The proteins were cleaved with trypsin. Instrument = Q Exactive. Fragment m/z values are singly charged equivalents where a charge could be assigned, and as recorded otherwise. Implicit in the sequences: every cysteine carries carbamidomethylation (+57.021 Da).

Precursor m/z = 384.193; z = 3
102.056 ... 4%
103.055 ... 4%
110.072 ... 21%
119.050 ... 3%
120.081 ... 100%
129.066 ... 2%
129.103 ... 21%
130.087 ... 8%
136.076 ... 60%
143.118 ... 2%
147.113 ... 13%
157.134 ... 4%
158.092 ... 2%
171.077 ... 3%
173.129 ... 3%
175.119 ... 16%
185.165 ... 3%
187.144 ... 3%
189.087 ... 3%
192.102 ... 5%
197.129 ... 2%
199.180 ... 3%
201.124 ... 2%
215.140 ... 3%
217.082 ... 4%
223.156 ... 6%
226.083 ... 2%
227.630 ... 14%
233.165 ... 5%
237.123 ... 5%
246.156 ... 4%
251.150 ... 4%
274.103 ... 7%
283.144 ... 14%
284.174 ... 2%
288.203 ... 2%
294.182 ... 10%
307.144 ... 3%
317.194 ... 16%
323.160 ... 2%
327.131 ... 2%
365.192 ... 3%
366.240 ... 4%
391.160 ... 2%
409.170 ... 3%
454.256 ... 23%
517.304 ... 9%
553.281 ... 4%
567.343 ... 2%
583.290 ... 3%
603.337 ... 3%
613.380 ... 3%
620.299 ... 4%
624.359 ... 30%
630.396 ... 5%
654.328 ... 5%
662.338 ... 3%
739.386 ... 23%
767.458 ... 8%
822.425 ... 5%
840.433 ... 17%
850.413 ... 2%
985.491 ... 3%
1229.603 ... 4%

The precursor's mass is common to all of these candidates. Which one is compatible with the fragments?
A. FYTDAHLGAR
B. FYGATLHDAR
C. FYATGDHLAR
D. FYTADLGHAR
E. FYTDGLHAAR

E.

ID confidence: very strong
What each peak is: 110.07 (immonium H); 120.08 (immonium F); 136.08 (immonium Y); 158.09 (y1-17); 175.12 (y1); 189.09 (internal-TD-28); 217.08 (internal-TD); 223.16 (internal-LH-28); 227.63 (y4(2+)); 246.16 (y2); 251.15 (internal-LH); 274.10 (internal-TDG); 283.14 (a2); 284.17 (y5(2+)); 317.19 (y3); 454.26 (y4); 567.34 (y5); 624.36 (y6); 739.39 (y7); 822.43 (y8-18); 840.43 (y8); 985.49 (y9-18)